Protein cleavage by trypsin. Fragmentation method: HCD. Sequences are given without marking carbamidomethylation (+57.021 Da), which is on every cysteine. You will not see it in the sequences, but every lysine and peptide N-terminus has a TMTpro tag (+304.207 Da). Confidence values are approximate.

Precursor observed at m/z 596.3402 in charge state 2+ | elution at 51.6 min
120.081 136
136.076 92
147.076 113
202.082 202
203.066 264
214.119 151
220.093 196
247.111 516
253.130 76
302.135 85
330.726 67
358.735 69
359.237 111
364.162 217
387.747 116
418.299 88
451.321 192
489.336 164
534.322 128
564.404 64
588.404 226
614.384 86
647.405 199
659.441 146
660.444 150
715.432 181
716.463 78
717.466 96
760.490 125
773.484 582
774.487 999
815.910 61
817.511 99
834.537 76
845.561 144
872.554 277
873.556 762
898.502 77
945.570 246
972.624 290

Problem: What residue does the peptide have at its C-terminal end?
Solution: It is methionine (M).

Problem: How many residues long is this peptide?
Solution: Number of residues: 8.

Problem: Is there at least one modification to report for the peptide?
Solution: No, none to report.

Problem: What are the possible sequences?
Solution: QTIIGQPM
Probability correct: 0.98

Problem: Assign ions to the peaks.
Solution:
y2	247.111
b2	534.322
b3	647.405
b4	760.490
b5	817.511
b6	945.570

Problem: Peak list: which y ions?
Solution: y2.

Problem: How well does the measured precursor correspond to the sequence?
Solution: Calculation gives m/z 596.3400, hence an error of +0.4 ppm.

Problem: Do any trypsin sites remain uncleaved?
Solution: No.